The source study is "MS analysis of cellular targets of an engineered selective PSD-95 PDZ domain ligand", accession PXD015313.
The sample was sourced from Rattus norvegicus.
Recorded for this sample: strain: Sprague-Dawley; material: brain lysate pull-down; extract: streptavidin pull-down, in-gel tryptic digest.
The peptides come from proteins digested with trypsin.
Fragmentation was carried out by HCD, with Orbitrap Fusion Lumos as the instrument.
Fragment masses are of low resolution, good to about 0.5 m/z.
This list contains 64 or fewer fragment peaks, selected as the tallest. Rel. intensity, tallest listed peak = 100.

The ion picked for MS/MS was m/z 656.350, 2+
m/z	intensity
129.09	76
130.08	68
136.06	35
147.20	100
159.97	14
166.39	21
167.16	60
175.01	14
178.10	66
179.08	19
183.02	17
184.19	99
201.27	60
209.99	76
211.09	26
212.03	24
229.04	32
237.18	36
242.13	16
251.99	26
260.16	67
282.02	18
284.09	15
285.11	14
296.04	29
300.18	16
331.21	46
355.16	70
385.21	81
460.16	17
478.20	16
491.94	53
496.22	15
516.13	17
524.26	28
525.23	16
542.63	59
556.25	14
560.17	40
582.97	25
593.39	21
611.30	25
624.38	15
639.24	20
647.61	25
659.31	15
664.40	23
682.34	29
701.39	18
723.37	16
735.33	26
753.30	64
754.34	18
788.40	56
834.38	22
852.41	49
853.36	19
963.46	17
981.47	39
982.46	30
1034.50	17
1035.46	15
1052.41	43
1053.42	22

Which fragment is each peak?
129.09 is y1-H2O | 147.20 is y1 | 229.04 is b2 | 242.13 is y2-H2O | 260.16 is y2 | 331.21 is y3 | 460.16 is y4 | 491.94 is y9++ | 496.22 is a4 | 524.26 is b4 | 611.30 is b5 | 682.34 is b6 | 701.39 is y7 | 735.33 is b7-H2O | 753.30 is b7 | 754.34 is b7 iso1 | 788.40 is y8 | 834.38 is b8-H2O | 852.41 is b8 | 853.36 is b8 iso1 | 963.46 is b9-H2O | 981.47 is b9 | 982.46 is y9 | 1034.50 is b10-H2O | 1052.41 is b10 | 1053.42 is b10 iso1

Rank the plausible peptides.
* EVTH(cam)SAAVEALK: 90%

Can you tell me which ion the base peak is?
m/z 147.20 is due to y1, that is, the last residue (K), charge 1+.

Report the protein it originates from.
Disks large homolog 4 (Dlg4, P31016), residues 127 to 138.